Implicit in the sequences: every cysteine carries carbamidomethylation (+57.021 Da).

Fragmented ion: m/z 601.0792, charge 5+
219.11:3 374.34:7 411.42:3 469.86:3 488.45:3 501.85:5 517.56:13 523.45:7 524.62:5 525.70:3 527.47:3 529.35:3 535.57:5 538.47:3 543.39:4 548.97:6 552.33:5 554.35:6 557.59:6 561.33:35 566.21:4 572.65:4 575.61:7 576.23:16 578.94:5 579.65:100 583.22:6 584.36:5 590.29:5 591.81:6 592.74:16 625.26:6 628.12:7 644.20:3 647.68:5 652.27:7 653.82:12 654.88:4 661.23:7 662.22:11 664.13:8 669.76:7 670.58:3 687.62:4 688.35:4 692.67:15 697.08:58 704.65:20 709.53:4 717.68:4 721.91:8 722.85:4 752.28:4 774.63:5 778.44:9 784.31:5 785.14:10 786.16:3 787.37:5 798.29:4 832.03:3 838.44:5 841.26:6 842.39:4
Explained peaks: no assignments
Best match: unassigned

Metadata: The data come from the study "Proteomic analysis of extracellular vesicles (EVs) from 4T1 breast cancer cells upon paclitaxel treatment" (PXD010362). In terms of species, the sample is from Mus musculus. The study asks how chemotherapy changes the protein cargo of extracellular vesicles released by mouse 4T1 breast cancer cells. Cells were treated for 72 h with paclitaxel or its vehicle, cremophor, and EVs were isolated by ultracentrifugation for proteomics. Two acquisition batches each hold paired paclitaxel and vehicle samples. Sample details: strain: 4T1; material: extracellular vesicles; treatment: paclitaxel; time: 72 h; medium: EV-depleted medium with 5% FBS. Mass spectrometer used: LTQ Orbitrap Elite. Fragment tolerance: 0.5 m/z.